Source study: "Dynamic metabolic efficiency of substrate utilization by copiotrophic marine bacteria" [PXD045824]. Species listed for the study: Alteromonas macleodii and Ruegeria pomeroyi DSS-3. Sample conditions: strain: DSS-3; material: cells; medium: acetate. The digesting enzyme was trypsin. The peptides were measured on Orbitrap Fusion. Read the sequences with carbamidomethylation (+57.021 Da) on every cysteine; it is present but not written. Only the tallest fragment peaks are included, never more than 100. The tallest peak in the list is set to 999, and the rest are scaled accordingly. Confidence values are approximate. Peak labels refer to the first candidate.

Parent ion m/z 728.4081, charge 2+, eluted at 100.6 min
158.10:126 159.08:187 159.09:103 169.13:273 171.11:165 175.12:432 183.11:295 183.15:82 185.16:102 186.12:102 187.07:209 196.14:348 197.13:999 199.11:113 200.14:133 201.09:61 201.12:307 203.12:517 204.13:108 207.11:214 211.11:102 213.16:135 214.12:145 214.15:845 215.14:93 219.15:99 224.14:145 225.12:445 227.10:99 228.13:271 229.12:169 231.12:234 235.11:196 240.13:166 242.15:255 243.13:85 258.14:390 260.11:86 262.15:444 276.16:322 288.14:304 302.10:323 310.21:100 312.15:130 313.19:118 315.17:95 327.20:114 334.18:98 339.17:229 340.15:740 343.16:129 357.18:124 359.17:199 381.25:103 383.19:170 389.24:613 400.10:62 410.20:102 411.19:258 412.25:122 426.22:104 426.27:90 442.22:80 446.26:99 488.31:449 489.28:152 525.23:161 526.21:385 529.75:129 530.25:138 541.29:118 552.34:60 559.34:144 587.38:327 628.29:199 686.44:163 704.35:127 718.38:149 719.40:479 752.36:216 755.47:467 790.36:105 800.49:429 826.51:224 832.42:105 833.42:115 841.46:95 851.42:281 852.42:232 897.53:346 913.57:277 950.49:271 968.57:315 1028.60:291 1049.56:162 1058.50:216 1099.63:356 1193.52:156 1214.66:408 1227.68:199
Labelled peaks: 276.16 (y2); 389.24 (y3); 488.31 (y4); 587.38 (y5); 686.44 (y6); 800.49 (y7); 913.57 (y8); 1028.60 (y9); 1099.63 (y10); 1214.66 (y11); 242.15 (b2); 357.18 (b3); 258.14 (y2-H2O); 224.14 (b2-H2O); 225.12 (b2-NH3); 339.17 (b3-H2O); 340.15 (b3-NH3); 410.20 (b4-H2O); 411.19 (b4-NH3); 525.23 (b5-H2O); 526.21 (b5-NH3); 752.36 (b7-H2O); 851.42 (b8-H2O); 852.42 (b8-NH3); 950.49 (b9-H2O); 1049.56 (b10-H2O); 214.15 (a2); 719.40 (precursor-H2O++); 159.08 (internal DA-CO); 185.16 (internal VL-CO); 186.12 (internal NV-CO); 187.07 (internal DA); 200.14 (internal LN-CO); 201.12 (internal LD-CO); 213.16 (internal VL); 214.12 (internal NV); 215.14 (internal LE-CO); 228.13 (internal LN); 229.12 (internal LD); 243.13 (internal LE); 302.10 (internal DAD); 313.19 (internal NVV); 327.20 (internal LNV); 343.16 (internal DLN); 412.25 (internal NVVV); 426.27 (internal LNVV)
Best match: QLDADLNVVVLEK [secure]
Mods: none
Molecular formula: C64H110N16O22
Precursor error: +2.5 ppm
Bond coverage: 10 of 12
Organism: Ruegeria pomeroyi
Precursor neutral mass: 1454.802 Da
Residues the ladder does not order: Q1-L2, E12-K13
Likely co-fragmented peptide: MVGAMAAAPVLLEGK, charge 2, m/z 729.40; its peaks: 204.13 (y2); 231.12 (b2); 288.14 (b3); 359.17 (b4); 446.26 (y4); 559.34 (y5); 755.47 (y7); 897.53 (y9); 968.57 (y10); 1227.68 (y13)